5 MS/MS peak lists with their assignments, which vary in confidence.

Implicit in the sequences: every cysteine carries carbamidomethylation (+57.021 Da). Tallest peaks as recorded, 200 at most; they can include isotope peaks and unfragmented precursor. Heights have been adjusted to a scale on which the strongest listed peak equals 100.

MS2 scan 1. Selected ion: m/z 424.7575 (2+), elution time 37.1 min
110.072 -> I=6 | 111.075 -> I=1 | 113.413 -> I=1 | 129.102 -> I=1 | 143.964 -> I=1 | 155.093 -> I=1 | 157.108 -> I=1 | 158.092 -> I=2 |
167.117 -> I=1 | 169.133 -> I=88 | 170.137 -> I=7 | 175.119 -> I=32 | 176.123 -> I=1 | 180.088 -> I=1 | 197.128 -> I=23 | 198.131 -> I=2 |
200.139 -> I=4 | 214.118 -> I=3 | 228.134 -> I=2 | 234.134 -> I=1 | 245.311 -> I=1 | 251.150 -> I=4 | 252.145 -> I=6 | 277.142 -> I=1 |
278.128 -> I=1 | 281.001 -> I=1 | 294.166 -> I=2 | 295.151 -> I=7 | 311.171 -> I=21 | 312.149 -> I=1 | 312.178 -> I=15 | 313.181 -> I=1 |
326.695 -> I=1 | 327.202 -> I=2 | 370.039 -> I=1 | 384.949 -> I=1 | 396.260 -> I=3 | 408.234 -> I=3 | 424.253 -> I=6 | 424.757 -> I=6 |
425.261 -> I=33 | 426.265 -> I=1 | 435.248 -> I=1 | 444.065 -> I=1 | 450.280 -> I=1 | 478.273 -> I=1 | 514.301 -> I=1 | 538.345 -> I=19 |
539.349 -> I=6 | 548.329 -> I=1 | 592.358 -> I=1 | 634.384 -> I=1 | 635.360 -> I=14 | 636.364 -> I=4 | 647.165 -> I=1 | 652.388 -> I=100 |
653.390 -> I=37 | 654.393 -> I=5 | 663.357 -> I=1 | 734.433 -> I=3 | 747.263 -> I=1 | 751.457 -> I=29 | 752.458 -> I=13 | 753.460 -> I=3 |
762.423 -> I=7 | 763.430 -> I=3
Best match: PVNLIHR - 99%
Modified residues: none; Matched intensity: 86%; Protein: Developmental pluripotency-associated protein 4 (DPPA4, Q7L190); Protein's organism: Homo sapiens; Order not shown by the fragments: none
Fragment annotation: 652.388 y5, 169.133 a2, 653.390 y5 M+1, 175.119 y1, 751.457 y6, 197.128 b2, 311.171 b3, 538.345 y4, 312.178 y2, 635.360 y5-NH3, 752.458 y6 M+1, 170.137 a2 M+1, 295.151 y2-NH3, 424.757 parent²⁺, 539.349 y4 M+1, 110.072 imm H, 654.393 y5 M+2, 636.364 y5-NH3 M+1, 251.150 int. IH, 200.139 int. NL-CO, 408.234 y3-NH3, 753.460 y6 M+2, 214.118 int. VN, 734.433 y6-NH3, 228.134 int. NL, 198.131 b2 M+1, 327.202 int. VNL, 294.166 y2-H2O, 158.092 y1-NH3, 478.273 int. NLIH, 313.181 y2 M+1, 176.123 y1 M+1, 326.695 y5²⁺, 157.108 y1-H2O, 111.075 imm H M+1

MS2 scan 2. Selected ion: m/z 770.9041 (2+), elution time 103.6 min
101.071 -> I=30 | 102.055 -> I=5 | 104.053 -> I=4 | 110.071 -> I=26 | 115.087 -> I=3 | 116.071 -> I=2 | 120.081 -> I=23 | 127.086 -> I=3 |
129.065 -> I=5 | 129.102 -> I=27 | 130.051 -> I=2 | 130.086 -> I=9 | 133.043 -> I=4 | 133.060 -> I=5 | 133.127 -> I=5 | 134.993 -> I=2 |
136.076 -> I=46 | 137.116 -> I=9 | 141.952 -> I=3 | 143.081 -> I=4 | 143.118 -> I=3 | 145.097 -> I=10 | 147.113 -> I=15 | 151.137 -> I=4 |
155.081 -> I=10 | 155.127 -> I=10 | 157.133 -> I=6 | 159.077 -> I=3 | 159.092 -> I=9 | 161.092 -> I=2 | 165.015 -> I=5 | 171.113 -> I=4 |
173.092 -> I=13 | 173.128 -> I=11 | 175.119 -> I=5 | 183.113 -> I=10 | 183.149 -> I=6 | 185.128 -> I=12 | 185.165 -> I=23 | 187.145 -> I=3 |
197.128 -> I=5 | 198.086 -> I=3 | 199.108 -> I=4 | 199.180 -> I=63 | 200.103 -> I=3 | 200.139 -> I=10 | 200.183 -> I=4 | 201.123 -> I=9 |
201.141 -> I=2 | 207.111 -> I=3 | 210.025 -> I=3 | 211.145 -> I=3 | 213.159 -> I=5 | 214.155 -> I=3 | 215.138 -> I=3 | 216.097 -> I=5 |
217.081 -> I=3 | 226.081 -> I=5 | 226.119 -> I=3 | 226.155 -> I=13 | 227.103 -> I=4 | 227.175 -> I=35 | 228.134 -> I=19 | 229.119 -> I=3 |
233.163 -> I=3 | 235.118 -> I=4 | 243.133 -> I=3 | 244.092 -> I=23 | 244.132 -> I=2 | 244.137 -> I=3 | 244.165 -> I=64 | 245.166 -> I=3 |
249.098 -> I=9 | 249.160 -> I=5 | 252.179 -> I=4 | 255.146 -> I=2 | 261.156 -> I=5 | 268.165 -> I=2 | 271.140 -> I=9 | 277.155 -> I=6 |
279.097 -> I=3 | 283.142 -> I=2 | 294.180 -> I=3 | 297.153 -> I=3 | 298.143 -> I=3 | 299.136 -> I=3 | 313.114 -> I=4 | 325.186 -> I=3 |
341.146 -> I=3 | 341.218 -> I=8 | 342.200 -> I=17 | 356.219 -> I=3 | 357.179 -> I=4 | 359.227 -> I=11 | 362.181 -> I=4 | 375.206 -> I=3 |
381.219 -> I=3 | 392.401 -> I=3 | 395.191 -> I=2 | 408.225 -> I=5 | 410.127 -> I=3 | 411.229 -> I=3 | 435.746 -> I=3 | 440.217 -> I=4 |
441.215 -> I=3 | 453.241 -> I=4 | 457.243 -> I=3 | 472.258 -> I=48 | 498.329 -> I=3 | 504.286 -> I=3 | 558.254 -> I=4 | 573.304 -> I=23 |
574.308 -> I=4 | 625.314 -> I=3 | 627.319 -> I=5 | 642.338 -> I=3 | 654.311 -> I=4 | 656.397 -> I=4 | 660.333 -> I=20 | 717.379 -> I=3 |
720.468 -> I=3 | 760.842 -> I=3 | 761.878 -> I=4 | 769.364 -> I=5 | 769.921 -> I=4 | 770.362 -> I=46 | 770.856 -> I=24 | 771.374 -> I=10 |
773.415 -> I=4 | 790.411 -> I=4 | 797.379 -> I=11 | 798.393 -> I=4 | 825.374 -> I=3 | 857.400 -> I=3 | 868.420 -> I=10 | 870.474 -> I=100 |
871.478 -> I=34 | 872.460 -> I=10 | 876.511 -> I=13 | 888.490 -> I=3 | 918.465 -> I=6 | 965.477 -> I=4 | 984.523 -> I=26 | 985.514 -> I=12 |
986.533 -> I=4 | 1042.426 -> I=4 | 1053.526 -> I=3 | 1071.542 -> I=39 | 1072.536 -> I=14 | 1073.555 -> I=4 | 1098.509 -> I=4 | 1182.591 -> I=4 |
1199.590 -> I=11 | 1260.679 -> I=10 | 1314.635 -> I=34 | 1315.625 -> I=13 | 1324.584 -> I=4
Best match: LLDQSNPLSTPMPK - 99%
Modified residues: none; Matched intensity: 51%; Protein: General transcription factor 3C polypeptide 2 (GTF3C2, Q8WUA4); Protein's organism: Homo sapiens; Order not shown by the fragments: none
Fragment annotation: 870.474 y8, 244.165 y2, 199.180 a2, 472.258 y4, 1071.542 y10, 227.175 b2, 871.478 y8 M+1, 1314.635 y12, 101.071 imm Q, 129.102 y1-H2O, 984.523 y9, 244.092 int. DQ, 573.304 y5, 660.333 y6, 342.200 b3, 147.113 y1, 226.155 y2-H2O, 1199.590 y11, 173.128 int. LS-CO, 183.113 int. LS-H2O, 130.086 y1-NH3, 201.123 int. LS, 183.149 int. PL-CO, 627.319 int. PLSTPM, 216.097 int. QS, 200.183 a2 M+1, 104.053 imm M, 773.415 y7, 357.179 int. LDQ, 171.113 int. TP-CO, 574.308 y5 M+1, 654.311 b6-NH3, 1182.591 y11-NH3, 199.108 int. TP, 453.241 b4-NH3, 375.206 y3, 1053.526 y10-H2O, 229.119 int. LD, 198.086 int. QS-H2O, 245.166 y2 M+1, 642.338 y6-H2O, 325.186 int. NPL, 211.145 int. PL, 299.136 int. SNP, 435.746 y8²⁺

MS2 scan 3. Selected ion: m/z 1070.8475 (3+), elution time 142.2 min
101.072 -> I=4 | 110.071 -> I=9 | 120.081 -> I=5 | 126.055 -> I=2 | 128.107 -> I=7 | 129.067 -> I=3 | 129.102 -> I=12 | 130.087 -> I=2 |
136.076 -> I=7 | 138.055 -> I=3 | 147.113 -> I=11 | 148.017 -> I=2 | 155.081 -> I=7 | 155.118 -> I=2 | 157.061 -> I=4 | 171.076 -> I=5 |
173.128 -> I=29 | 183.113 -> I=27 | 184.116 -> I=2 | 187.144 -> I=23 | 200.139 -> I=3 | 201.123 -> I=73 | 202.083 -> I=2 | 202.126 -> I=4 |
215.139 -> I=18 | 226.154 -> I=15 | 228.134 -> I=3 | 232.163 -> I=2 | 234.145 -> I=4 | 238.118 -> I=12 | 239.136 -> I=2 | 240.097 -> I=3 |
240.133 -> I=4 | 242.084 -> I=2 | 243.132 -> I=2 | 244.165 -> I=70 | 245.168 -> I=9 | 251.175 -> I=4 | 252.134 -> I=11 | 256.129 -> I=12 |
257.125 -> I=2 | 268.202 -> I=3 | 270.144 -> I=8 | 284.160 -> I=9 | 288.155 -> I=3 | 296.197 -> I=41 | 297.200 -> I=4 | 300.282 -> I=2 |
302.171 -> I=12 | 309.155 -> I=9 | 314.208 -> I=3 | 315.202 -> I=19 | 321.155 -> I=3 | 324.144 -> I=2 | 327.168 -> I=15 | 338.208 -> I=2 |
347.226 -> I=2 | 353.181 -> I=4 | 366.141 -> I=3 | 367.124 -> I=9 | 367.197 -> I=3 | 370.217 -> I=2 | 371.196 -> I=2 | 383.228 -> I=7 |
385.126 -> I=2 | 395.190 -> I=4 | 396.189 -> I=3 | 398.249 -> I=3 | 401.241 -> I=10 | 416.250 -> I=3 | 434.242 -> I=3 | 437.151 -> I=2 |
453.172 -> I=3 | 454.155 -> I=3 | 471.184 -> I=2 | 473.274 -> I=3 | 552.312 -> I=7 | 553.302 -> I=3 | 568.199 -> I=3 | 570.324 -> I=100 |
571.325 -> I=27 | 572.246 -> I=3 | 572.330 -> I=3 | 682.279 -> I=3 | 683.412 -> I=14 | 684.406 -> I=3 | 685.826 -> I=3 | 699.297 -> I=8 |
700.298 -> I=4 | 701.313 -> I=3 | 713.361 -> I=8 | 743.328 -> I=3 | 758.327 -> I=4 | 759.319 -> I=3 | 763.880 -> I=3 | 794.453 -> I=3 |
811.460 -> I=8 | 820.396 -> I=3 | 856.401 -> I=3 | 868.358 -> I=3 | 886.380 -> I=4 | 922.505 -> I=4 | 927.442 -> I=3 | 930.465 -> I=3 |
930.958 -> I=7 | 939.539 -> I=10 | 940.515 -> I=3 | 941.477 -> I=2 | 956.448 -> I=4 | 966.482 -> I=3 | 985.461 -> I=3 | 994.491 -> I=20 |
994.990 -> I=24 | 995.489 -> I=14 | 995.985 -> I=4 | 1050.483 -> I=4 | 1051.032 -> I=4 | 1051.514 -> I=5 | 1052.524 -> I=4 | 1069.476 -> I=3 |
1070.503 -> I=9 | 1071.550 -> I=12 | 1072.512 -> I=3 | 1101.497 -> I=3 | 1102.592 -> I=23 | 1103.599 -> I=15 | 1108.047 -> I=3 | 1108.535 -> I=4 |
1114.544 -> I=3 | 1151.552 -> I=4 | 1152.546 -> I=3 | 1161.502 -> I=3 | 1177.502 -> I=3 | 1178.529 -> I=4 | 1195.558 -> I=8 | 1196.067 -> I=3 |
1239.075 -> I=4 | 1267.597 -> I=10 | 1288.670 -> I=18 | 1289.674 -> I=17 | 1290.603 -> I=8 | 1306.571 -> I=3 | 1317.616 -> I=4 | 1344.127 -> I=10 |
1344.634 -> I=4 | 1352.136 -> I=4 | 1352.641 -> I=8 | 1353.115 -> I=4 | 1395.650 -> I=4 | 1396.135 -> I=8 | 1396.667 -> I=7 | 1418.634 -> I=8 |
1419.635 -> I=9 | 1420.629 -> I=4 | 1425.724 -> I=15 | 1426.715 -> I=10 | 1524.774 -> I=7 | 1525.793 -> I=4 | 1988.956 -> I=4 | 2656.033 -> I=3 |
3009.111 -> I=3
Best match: RVTISCSGSSSN(+0.98)IGSNTVNWYQQLPGTAPK - 25%; or RVTISCSGSSSNIGSNTVN(+0.98)WYQQLPGTAPK - 25%; or RVTISCSGSSSNIGSN(+0.98)TVNWYQQLPGTAPK - 20%; or RVTISCSGSSSNIGSNTVNWYQQLPGTAPK picked at isotope +1 - 15%
Protein: Immunoglobulin lambda variable 1-44 (IGLV1-44, P01699); Protein's organism: Homo sapiens
Fragment annotation for the leading candidate: 570.324 y6, 244.165 y2, 296.197 int. VTI-H2O, 571.325 y6 M+1, 1102.592 y10, 315.202 y3, 1288.670 y11, 1289.674 y11 M+1, 327.168 int. PGTA, 1103.599 y10 M+1, 226.154 y2-H2O, 683.412 y7, 129.102 y1-H2O, 238.118 int. PGT-H2O, 256.129 int. PGT, 302.171 int. TIS, 147.113 y1, 252.134 int. TAP-H2O, 939.539 y9, 401.241 int. VTIS, 284.160 int. TIS-H2O, 245.168 y2 M+1, 270.144 int. TAP, 811.460 y8, 1195.558 y23-NH3²⁺, 930.958 y17²⁺, 552.312 y6-H2O, 136.076 imm Y, 120.081 b2-NH3²⁺, 297.200 int. VTI-H2O M+1, 1239.075 y24-NH3²⁺, 922.505 y9-NH3, 101.072 imm Q, 473.274 y5, 1196.067 y23-NH3²⁺ M+1, 228.134 y5-H2O²⁺, 314.208 int. VTI, 416.250 y4, 553.302 y6-NH3, 572.330 y6 M+2, 794.453 y8-NH3, 130.087 y1-NH3

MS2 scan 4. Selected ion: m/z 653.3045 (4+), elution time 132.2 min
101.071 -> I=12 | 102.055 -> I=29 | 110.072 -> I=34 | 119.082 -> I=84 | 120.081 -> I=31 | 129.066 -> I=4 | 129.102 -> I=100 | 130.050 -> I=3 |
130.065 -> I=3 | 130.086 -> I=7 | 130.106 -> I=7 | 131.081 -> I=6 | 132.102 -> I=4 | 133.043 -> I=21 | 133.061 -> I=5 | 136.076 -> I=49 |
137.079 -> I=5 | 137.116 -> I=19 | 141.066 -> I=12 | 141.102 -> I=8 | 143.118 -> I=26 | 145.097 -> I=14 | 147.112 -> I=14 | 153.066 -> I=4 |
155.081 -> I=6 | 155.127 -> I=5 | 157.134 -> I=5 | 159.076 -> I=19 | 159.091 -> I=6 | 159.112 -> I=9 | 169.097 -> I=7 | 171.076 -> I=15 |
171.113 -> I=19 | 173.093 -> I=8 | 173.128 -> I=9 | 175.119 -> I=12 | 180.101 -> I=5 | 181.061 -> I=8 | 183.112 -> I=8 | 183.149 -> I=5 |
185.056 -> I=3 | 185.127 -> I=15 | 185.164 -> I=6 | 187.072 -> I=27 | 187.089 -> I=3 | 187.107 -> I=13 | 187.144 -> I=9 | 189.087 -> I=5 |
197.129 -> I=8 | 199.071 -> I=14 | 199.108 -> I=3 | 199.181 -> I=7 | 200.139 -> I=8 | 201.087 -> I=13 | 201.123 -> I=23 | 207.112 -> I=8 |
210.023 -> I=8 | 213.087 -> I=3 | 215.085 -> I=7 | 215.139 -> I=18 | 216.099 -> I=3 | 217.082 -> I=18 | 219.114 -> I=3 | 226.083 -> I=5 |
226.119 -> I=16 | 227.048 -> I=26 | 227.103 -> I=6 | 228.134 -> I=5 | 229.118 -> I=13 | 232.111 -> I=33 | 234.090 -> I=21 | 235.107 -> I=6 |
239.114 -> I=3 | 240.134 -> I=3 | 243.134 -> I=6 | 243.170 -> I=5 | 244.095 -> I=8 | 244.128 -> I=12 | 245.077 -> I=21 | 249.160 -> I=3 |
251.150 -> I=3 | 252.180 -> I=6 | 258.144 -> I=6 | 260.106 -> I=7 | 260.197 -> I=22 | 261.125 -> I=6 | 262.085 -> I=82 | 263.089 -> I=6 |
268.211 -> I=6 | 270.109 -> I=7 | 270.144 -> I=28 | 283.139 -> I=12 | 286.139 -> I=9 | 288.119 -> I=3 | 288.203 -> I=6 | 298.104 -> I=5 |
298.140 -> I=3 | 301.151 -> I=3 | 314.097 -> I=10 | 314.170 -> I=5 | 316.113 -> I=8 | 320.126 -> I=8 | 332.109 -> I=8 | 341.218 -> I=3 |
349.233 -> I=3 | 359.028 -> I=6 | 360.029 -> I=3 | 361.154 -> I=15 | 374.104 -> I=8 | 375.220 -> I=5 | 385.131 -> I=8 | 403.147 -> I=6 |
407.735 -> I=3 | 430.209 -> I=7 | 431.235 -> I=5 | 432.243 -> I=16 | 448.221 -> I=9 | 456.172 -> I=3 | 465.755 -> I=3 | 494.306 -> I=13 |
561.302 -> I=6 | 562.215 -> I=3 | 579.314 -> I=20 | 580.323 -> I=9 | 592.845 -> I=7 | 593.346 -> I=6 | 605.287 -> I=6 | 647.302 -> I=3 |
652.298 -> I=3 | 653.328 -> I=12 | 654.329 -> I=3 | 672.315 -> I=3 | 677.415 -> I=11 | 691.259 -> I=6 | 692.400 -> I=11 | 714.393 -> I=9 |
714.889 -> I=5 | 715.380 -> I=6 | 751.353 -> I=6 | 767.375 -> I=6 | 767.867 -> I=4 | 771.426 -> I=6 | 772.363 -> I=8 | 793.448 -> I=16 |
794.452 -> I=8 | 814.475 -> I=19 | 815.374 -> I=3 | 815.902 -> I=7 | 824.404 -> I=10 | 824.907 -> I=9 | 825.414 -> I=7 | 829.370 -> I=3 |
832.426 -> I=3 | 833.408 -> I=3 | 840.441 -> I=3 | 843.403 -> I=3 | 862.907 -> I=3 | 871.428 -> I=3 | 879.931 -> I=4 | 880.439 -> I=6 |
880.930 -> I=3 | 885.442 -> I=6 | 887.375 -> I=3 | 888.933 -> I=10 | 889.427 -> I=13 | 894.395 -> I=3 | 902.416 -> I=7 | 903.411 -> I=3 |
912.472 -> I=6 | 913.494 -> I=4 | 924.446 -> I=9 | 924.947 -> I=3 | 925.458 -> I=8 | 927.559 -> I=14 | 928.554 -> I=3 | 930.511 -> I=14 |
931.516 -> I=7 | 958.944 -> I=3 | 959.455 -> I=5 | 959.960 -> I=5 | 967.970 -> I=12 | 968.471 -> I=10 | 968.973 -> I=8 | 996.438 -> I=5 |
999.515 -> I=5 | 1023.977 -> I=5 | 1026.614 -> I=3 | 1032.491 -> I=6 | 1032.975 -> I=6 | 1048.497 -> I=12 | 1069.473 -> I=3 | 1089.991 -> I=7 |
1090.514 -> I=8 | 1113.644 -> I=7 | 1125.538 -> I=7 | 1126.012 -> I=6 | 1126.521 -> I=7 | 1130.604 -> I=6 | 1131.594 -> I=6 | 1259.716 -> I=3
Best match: TCVADESAENCDKSLHTLFGDKL - 99%
Modified residues: only the fixed ones; Matched intensity: 32%; Protein: Albumin (ALB, P02768); Protein's organism: Homo sapiens; Order not shown by the fragments: T1-C2, A4-D5, C11-K13, S14-L15
Fragment annotation: 262.085 b2, 110.072 imm H, 120.081 imm F, 102.055 imm E, 260.197 y2, 133.043 imm C(cam), 234.090 a2, 579.314 y5, 793.448 y7, 432.243 y4, 361.154 b3, 930.511 y8, 889.427 y15²⁺ M+1, 967.970 y17²⁺, 692.400 y6, 314.097 int. DES-H2O, 968.471 y17²⁺ M+1, 888.933 y15²⁺, 824.404 y14²⁺, 286.139 int. VAD, 580.323 y5 M+1, 924.446 y16²⁺, 824.907 y14²⁺ M+1, 448.221 int. FGDK, 968.973 y17²⁺ M+2, 332.109 int. DES, 320.126 int. FGD, 316.113 int. ADE, 794.452 y7 M+1, 270.109 int. ESA-H2O, 825.414 y14²⁺ M+2, 815.902 y14-NH3²⁺, 931.516 y8 M+1, 1125.538 y20²⁺, 1089.991 b19²⁺, 1130.604 y10, 263.089 b2 M+1, 880.439 y15-H2O²⁺ M+1, 403.147 int. ADES, 1032.491 y18²⁺, 767.375 y13²⁺, 561.302 y5-H2O, 1023.977 y18-NH3²⁺, 959.960 y17-NH3²⁺ M+1, 959.455 y17-NH3²⁺, 298.104 int. ADE-H2O, 243.170 y2-NH3, 375.220 y3, 879.931 y15-H2O²⁺, 132.102 y1, 913.494 y8-NH3, 958.944 y17-H2O²⁺, 301.151 int. GDK, 288.119 int. ESA, 924.947 y16²⁺ M+1, 465.755 y8²⁺

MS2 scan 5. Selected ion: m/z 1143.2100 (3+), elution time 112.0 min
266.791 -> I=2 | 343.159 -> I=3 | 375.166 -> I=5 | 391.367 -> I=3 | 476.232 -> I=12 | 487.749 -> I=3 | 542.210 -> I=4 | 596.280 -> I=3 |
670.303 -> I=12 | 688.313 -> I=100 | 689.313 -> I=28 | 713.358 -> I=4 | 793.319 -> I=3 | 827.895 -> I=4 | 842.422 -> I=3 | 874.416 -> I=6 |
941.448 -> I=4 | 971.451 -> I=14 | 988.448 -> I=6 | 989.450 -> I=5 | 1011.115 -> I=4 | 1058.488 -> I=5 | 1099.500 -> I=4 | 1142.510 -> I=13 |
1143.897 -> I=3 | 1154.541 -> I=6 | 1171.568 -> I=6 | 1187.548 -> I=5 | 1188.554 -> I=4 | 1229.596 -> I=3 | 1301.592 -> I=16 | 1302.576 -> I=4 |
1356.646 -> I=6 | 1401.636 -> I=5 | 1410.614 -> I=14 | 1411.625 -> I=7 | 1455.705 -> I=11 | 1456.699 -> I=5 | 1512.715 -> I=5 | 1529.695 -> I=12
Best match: (+43.01)-RQKQEEESLGQVTDQVEVNAQNSVPDEEAK - 90%
Modified residues: carbamylation on the N-terminus; Matched intensity: 79%; Protein: Caldesmon (CALD1, Q05682); Protein's organism: Homo sapiens; Order not shown by the fragments: R1-E5, G10-Q11, T13-V16, E17-V18, A20-Q21, S23-V24, P25-D26, E27-K30
Fragment annotation: 688.313 y6, 689.313 y6 M+1, 1301.592 y12, 971.451 b7, 1529.695 y14, 476.232 y4, 670.303 y6-H2O, 1455.705 b12, 874.416 y8, 988.448 y9, 1171.568 b9, 1356.646 b11, 1154.541 b9-NH3, 1456.699 b12 M+1, 1187.548 y11, 989.450 y9 M+1, 1058.488 b8, 1099.500 y10-NH3, 542.210 int. PDEEA, 713.358 b5, 1188.554 y11 M+1, 941.448 b16-NH3²⁺, 827.895 b14-NH3²⁺, 842.422 b6, 343.159 int. DQV

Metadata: Species of origin: Homo sapiens. Fragmentation = HCD.